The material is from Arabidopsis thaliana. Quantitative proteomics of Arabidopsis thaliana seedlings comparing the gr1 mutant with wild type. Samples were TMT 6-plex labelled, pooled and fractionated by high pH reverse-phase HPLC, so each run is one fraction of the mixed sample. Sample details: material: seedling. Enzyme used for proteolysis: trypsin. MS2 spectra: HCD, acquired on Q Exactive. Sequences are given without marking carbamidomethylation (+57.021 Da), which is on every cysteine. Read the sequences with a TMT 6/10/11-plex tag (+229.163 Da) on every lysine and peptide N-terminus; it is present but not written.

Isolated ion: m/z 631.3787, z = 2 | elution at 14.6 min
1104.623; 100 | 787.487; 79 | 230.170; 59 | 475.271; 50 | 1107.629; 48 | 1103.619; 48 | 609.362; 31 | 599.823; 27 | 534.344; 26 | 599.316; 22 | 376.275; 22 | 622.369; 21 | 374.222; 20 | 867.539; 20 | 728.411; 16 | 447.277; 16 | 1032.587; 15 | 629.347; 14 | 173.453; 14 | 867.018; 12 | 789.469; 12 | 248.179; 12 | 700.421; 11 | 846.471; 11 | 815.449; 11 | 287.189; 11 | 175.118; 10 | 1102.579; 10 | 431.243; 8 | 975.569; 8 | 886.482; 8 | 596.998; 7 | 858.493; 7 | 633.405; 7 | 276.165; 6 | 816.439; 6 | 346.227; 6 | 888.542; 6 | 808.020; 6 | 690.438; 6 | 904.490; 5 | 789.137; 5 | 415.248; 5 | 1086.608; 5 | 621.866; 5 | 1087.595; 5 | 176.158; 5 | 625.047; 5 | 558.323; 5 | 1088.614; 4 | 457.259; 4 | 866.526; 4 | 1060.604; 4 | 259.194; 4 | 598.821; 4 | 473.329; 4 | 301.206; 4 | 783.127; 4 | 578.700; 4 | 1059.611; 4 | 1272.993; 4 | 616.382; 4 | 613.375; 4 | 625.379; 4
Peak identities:
y1	376.275
y3	534.344
y4	633.405
y5	690.438
y6	787.487
y7	888.542
y8	975.569
b1	287.189
b2	374.222
b3	475.271
b5	629.347
b6	728.411
b7	815.449
b8	886.482
y4-NH3	616.382
b3-H2O	457.259
a1	259.194
a2	346.227
a3	447.277
a6	700.421
a8	858.493
prec-H2O(2+)	622.369
whole tag	230.170
ID: GSTPGVSAK
Confidence: 99%
Modifications: only the fixed ones
Precursor error: -1.2 ppm
Intensity explained: 44%
Cleavages seen: 8 of 8
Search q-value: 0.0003
From protein: Vacuolar-sorting protein BRO1 (BRO1, F4HXZ1)
Location: 210-218
Stretches of unproven order: none